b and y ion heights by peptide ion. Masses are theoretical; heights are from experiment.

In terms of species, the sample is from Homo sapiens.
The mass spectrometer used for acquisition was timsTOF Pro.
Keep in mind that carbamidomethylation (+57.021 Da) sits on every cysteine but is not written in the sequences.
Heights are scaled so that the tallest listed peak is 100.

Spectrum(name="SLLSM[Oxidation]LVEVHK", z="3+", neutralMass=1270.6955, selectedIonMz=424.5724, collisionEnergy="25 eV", peakList={284.172: (73, "y(2)"), 314.207: (37, "b(3)"), 383.240: (68, "y(3)"), 436.239: (56, "y(7)++"), 479.755: (100, "y(8)++"), 512.283: (72, "y(4)"), 536.297: (54, "y(9)++"), 548.275: (20, "b(5)"), 611.351: (61, "y(5)"), 661.359: (30, "b(6)"), 724.435: (66, "y(6)"), 871.471: (21, "y(7)"), 958.503: (35, "y(8)")})

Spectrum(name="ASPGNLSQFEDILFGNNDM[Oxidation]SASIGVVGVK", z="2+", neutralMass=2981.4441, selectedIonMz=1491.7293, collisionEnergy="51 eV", peakList={303.203: (98, "y(3)"), 402.271: (100, "y(4)"), 540.278: (73, "b(6)"), 558.361: (20, "y(6)"), 671.445: (64, "y(7)"), 755.368: (69, "b(8)"), 758.477: (92, "y(8)"), 829.514: (73, "y(9)"), 916.546: (81, "y(10)"), 1031.479: (94, "b(10)"), 1063.582: (31, "y(11)"), 1292.651: (34, "y(13)"), 1372.674: (64, "b(13)"), 1463.716: (52, "y(15)"), 1519.743: (38, "b(14)")})

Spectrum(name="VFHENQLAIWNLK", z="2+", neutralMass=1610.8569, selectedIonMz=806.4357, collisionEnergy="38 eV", peakList={374.240: (31, "y(3)"), 384.203: (88, "b(3)"), 513.246: (86, "b(4)"), 560.319: (44, "y(4)"), 673.403: (25, "y(5)"), 744.440: (35, "y(6)"), 755.347: (34, "b(6)"), 857.524: (67, "y(7)"), 868.431: (100, "b(7)"), 939.468: (83, "b(8)"), 1052.552: (26, "b(9)"), 1099.626: (11, "y(9)")})